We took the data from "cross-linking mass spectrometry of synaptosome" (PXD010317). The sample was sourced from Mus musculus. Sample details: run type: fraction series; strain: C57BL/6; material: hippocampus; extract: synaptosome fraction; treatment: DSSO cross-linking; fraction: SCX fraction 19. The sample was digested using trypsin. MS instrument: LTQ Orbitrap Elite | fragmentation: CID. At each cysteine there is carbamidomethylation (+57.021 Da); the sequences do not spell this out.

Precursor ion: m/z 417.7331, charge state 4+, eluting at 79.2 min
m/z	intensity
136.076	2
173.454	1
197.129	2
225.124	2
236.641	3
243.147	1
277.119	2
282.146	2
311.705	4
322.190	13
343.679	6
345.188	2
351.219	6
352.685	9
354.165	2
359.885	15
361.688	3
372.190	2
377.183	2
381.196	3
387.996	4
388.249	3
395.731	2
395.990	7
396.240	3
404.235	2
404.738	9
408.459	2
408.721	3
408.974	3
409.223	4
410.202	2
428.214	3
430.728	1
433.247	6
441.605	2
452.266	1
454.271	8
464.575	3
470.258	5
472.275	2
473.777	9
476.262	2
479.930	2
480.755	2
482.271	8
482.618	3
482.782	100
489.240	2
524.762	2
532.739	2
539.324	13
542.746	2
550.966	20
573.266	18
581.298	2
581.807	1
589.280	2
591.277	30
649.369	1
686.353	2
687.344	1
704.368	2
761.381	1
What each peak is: 311.71 (y(5)++), 404.74 (y(7)++ +AD), 454.27 (y(8)++ +V), 482.78 (y(9)++ +G), 322.19 (y(9)+++), 539.32 (y(10)++ +L), 359.89 (y(10)+++), 649.37 (y(12)++ +GY), 433.25 (y(12)+++), 476.26 (y(13)+++ +E), 428.21 (b(4)), 591.28 (b(5) +Y), 704.37 (b(6) +L), 761.38 (b(7) +G), 395.73 (y(7)-H2O++), 473.78 (y(9)-H2O++), 225.12 (b(2)-NH3), 354.17 (b(3)-NH3), 410.20 (b(4)-H2O), 573.27 (b(5)-H2O), 686.35 (b(6)-H2O), 136.08 (imm. Y)
Matches:
#1 QLEGYLGVADHKPLK	high
Modifications: none | Error: -0.6 ppm | Cleavages seen: 8 of 14 | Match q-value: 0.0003 | Source protein: Alpha-N-acetylgalactosaminide alpha-2,6-sialyltransferase 5 (St6galnac5, Q9QYJ1) | Species: Mus musculus | Precursor neutral mass: 1666.903 Da